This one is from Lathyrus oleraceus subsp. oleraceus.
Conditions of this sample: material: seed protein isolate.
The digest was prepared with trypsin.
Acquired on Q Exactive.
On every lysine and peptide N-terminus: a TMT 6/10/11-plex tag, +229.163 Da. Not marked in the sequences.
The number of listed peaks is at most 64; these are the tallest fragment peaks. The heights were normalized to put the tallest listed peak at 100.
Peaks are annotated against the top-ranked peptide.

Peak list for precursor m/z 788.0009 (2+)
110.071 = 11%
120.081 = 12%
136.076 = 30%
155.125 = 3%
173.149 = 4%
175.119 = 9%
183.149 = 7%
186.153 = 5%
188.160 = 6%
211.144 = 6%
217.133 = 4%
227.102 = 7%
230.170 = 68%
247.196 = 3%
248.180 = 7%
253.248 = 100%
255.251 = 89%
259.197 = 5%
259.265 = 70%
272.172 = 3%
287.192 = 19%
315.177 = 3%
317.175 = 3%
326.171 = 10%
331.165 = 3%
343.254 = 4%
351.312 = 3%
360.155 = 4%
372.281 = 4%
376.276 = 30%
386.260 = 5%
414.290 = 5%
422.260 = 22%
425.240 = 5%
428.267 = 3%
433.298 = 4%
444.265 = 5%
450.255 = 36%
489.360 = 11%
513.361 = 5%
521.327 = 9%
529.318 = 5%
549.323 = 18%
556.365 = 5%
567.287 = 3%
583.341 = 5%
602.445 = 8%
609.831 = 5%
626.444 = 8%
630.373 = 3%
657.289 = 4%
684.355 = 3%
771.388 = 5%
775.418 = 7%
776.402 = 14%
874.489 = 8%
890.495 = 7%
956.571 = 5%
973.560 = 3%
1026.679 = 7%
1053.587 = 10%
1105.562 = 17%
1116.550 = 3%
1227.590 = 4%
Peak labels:
mz,ion
376.276,y1 +K
489.360,y2 +I
602.445,y3 +L
1026.679,y7
287.192,b1 +G
450.255,b2 +Y
549.323,b3 +V
775.418,b5 +PE
874.489,b6 +V
973.560,b7 +V
259.197,a1
422.260,a2
521.327,a3
326.171,internal-VPE
425.240,internal-VPEV
136.076,imm(Y)
230.170,intact tag
Interpretation: GYVPEVVLIK (near certain)
Elemental formula: C70[13C]8H129N13[15N]2O18
Precursor error: +1.5 ppm
Matched intensity: 37%
Cleavages seen: 8 of 9
Protein: 60S ribosomal export protein NMD3 (KIW84_053505, A0A9D5AGB4)
Species: Pisum sativum
Residues whose order the peaks leave open: P4-E5